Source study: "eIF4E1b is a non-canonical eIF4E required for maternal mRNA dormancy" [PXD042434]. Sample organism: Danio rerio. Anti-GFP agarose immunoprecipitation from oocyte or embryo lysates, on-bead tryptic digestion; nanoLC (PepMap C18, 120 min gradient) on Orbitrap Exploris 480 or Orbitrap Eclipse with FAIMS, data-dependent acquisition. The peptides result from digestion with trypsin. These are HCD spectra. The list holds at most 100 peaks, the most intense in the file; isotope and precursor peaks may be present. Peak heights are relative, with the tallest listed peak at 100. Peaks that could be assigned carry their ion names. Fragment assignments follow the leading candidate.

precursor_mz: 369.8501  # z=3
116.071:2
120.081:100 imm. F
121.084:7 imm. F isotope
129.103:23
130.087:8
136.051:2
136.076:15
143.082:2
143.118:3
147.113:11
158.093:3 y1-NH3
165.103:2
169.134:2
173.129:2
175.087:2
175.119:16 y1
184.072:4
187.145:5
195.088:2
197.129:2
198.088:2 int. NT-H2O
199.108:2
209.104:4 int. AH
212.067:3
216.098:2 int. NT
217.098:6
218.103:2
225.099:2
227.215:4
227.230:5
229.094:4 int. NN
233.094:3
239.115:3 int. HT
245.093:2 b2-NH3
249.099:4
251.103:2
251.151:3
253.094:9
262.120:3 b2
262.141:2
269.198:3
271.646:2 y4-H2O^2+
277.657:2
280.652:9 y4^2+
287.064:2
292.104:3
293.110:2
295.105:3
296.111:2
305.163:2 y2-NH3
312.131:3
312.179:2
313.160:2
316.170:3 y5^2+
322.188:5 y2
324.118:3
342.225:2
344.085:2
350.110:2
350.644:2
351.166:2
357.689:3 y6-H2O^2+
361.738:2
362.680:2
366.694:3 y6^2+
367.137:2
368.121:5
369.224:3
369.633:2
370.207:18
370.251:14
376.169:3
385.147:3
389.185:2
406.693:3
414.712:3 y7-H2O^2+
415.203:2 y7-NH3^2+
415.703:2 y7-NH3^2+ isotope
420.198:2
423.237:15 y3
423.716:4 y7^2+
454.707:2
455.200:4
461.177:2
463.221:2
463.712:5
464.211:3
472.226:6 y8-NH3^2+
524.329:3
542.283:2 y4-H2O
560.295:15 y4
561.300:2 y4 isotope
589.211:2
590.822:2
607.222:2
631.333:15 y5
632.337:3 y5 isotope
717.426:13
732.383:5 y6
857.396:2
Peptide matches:
#1 FNNTAHTFR	0.99
Modifications: none; Molecular formula: C49H70N16O14; Precursor mass error: +2.5 ppm; Intensity explained: 47%; Backbone bonds with an ion: 7 of 8; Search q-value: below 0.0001; Organism: Danio rerio; Measured neutral mass: 1106.528 Da